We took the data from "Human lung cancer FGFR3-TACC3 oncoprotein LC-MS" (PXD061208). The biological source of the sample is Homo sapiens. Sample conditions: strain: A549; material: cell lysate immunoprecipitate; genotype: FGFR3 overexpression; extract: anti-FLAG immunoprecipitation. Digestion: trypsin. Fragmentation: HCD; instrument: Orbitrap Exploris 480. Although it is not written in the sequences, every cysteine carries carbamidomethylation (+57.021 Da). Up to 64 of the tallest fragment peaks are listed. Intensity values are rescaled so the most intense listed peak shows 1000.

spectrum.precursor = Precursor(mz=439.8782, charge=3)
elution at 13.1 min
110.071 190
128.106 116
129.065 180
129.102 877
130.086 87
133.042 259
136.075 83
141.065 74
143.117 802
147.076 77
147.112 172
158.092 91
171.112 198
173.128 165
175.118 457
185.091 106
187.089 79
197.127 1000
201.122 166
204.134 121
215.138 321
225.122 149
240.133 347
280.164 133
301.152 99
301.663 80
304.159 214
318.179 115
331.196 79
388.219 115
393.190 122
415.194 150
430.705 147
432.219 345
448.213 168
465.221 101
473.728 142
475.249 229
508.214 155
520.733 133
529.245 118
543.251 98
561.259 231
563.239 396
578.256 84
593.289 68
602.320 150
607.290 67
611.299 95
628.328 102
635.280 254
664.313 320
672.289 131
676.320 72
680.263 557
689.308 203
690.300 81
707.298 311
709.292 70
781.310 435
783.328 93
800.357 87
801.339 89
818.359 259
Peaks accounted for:
175.118,y1
304.159,y2
432.219,y3
561.259,y4
689.308,y5
818.359,y6
473.728,y7++
158.092,y1-NH3
415.194,y3-NH3
543.251,y4-H2O
672.289,y5-NH3
800.357,y6-H2O
801.339,y6-NH3
465.221,y7-NH3++
529.245,y8-H2O++
225.122,b2-H2O
611.299,b5-H2O
215.138,a2
Best candidate: ELEKEQEQER
ID confidence: high, 99%
Elemental formula: C53H88N16O23
Precursor mass error: -6.1 ppm
Share of listed intensity explained: 25%
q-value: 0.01
Protein: Protein PRRC2C (PRRC2C, Q9Y520)
Location: 518-527
Taxon: Homo sapiens
Likely interfering peptide: VTGDDSMR (2+), giving b2 201.122, y3 393.190, y4 508.214, y6 680.263, y7 781.310